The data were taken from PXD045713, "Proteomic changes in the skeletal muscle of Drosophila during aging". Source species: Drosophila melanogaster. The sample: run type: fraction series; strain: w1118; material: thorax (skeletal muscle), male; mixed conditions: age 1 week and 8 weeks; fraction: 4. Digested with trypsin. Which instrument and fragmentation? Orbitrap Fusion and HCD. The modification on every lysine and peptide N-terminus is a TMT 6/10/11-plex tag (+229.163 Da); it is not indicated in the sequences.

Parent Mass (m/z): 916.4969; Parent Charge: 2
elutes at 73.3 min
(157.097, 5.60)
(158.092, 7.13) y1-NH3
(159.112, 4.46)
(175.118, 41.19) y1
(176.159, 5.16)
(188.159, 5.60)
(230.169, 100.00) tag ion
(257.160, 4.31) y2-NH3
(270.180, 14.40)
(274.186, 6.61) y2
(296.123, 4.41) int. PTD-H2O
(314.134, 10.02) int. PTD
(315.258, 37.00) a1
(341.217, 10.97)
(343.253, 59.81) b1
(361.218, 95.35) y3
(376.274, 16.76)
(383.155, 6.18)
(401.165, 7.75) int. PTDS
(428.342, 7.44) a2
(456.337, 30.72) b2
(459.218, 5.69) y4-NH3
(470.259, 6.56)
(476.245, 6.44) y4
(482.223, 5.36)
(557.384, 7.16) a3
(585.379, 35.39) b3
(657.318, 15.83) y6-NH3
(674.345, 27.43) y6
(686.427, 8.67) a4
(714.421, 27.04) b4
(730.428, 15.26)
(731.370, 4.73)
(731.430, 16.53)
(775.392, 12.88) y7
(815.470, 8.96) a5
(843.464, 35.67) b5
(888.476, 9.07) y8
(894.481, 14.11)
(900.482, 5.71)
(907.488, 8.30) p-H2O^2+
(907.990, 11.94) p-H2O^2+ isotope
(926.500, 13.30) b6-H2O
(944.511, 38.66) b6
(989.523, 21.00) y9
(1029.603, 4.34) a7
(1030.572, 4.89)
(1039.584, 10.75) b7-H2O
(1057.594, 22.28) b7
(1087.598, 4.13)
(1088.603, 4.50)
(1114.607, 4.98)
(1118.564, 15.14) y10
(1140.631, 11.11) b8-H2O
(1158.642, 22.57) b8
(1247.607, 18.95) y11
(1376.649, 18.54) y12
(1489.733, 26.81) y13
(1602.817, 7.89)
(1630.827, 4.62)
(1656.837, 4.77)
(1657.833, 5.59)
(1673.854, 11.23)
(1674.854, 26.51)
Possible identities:
1. LLEEETLTPTDSVR - very strong
PTMs: only the fixed ones
Calculated mass: 1830.9778 Da
Precursor error: +0.8 ppm
Bonds covered: 12 of 13
Precursor neutral mass: 1830.979 Da
Stretches of unproven order: P9-T10